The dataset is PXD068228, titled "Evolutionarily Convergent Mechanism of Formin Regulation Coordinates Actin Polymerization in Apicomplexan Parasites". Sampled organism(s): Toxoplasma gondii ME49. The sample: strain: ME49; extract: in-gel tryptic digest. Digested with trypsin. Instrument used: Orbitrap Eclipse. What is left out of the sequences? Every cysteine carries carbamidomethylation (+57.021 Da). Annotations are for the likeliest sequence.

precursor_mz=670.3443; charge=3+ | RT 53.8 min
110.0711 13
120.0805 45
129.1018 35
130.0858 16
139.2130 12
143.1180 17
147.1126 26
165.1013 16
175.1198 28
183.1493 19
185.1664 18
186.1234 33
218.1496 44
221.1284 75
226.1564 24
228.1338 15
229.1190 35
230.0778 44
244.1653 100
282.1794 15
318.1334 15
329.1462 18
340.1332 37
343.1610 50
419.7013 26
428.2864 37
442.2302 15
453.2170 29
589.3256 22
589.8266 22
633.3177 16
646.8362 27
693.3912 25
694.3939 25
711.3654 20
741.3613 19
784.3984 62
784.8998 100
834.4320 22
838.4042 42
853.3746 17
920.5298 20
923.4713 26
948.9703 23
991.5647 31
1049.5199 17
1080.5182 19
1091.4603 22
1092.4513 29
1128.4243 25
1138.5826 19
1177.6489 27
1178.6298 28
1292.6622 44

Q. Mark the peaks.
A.
m/z 147.1126: y1 +K
m/z 244.1653: y2 +P
m/z 693.3912: y7
m/z 920.5298: y9 +AR
m/z 991.5647: y10 +A
m/z 1177.6489: y12 +GE
m/z 589.3256: y12++
m/z 1292.6622: y13 +D
m/z 646.8362: y13++
m/z 784.3984: y15++ +FQ
m/z 229.1190: b2 +ID
m/z 343.1610: b3 +N
m/z 442.2302: b4 +V
m/z 129.1018: y1-H2O
m/z 130.0858: y1-NH3
m/z 226.1564: y2-H2O
m/z 329.1462: DNV internal
m/z 120.0805: immonium F
m/z 589.8266: y12++ M+1
m/z 784.8998: y15++ M+1

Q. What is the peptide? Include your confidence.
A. IDNVFQDGEAARPPSPAPK
Probability correct: 99%

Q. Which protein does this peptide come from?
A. Uncharacterized protein (TGME49_278720, S8G199), residues 494 to 512.

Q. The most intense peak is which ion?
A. m/z 244.1653 is due to y2, that is, the last 2 residues (PK), charge 1+.

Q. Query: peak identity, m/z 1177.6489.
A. mz=1177.6489; ion=y12; description=the last 12 residues (GEAARPPSPAPK), charge 1+

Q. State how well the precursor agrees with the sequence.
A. The theoretical value, m/z 670.3411, yields a relative error of +4.8 ppm.